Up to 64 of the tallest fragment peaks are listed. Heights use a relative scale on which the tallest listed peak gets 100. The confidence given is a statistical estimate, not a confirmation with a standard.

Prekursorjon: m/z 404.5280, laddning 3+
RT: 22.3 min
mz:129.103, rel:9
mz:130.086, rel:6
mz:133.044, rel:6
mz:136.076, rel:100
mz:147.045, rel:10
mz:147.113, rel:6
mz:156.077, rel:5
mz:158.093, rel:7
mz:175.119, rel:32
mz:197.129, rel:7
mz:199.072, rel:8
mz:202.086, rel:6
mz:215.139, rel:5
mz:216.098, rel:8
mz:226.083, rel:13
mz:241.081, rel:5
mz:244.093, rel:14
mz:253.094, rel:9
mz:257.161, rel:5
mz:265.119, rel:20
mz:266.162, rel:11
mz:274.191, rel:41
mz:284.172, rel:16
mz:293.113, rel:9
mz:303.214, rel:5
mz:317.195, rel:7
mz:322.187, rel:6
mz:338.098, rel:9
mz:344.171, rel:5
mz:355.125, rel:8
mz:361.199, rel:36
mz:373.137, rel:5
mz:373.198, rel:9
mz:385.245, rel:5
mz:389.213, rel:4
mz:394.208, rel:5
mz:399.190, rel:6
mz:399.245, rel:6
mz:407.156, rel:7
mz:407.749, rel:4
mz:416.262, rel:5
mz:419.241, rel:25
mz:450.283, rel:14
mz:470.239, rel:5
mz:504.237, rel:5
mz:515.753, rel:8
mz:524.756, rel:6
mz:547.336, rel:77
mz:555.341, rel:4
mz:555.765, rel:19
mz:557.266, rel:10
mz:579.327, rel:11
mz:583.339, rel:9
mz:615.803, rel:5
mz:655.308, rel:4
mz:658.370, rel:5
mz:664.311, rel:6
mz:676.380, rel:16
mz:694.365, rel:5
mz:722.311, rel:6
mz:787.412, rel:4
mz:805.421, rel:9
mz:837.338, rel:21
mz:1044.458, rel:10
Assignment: YENEQ[Deamidated]PFRK
P(correct): 99%
Modified residues: deamidation on Q5
Precursor mass error: +0.3 ppm
Matched intensity: 41%
Backbone bonds with an ion: 8 of 8
From protein: Phakinin (BFSP2, Q13515)
Fragment matches: [(147.113, "y1"), (303.214, "y2"), (450.283, "y3"), (547.336, "y4"), (676.380, "y5"), (805.421, "y6"), (524.756, "y8++"), (293.113, "b2"), (407.156, "b3"), (129.103, "y1-H2O"), (130.086, "y1-NH3"), (787.412, "y6-H2O"), (394.208, "y6-H2O++"), (515.753, "y8-H2O++"), (265.119, "a2"), (355.125, "ENE-H2O internal"), (373.137, "ENE internal"), (136.076, "imm. Y")]

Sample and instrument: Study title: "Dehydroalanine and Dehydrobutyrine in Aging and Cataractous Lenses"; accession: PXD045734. Species of origin: Homo sapiens. Lens regions homogenized and split into water-soluble, urea-soluble and urea-insoluble fractions; reduced, alkylated, trypsin-digested, STAGE-tip cleaned; nanoLC C18 90-min gradient, Q Exactive Plus, data-dependent HCD MS/MS. The sample was digested using trypsin. Fragmentation | HCD.